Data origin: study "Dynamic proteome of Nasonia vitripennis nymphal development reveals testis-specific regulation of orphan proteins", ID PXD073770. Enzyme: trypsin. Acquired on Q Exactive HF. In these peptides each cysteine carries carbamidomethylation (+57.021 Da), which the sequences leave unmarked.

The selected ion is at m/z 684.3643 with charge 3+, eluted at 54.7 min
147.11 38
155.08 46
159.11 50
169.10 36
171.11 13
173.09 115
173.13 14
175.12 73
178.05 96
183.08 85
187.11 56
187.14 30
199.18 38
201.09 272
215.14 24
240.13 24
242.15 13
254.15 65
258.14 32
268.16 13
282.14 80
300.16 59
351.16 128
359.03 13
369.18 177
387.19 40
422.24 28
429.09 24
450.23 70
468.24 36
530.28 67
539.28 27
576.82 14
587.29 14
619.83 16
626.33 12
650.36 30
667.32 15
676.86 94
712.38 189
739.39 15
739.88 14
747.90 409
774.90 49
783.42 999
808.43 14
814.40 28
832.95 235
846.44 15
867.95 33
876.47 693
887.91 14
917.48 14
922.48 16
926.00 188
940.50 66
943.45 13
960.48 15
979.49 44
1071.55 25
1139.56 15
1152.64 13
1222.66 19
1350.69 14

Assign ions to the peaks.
{"159.11": "int VS-CO", "169.10": "int PA", "171.11": "int AV", "173.09": "a2", "175.12": "y1", "183.08": "b2-H2O", "187.11": "int VS", "201.09": "b2", "240.13": "int AVS-H2O", "242.15": "int VAA", "258.14": "int AVS", "282.14": "b3-H2O", "300.16": "b3", "369.18": "b4-H2O", "387.19": "b4", "468.24": "b5-H2O", "530.28": "y4", "539.28": "b6-H2O", "676.86": "y12^2", "712.38": "y13^2", "739.39": "y14-NH3^2", "747.90": "y14^2", "774.90": "y15-NH3^2", "783.42": "y15^2", "832.95": "y16^2", "867.95": "y17-NH3^2", "876.47": "y17^2", "917.48": "y18-NH3^2", "922.48": "y8-H2O", "926.00": "y18^2", "940.50": "y8"}

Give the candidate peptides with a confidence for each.
- EAVSVAAANAARPALEHAFR - 0.99